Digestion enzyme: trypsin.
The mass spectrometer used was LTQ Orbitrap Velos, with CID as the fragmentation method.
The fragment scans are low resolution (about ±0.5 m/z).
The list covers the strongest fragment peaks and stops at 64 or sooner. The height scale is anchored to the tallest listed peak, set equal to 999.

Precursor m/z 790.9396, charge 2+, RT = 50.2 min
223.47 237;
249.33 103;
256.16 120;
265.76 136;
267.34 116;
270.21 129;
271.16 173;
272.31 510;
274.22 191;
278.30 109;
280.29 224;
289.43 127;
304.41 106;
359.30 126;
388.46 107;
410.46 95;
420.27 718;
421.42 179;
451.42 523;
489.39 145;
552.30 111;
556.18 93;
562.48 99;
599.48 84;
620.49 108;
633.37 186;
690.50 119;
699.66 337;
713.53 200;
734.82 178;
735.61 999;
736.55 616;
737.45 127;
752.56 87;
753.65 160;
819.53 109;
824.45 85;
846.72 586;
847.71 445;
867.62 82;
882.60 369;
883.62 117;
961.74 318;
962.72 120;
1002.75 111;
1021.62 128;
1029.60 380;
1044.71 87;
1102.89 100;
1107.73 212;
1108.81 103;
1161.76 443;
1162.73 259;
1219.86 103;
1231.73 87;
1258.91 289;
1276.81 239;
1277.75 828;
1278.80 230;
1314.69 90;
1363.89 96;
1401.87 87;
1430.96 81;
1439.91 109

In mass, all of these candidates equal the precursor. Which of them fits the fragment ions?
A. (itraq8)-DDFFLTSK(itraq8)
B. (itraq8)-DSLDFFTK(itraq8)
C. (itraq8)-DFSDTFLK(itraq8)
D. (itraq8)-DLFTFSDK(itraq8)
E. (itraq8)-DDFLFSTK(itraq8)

Best fit: B

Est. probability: 99%
Assignments:
y1: 451.42
y2: 552.30
y3: 699.66
y4: 846.72
y5: 961.74
y7: 1161.76
b1: 420.27
b3: 620.49
b4: 735.61
b5: 882.60
b6: 1029.60
b2-H2O: 489.39
b1 isotope: 421.42
b4 isotope: 736.55
b5 isotope: 883.62
y5 isotope: 962.72
y7 isotope: 1162.73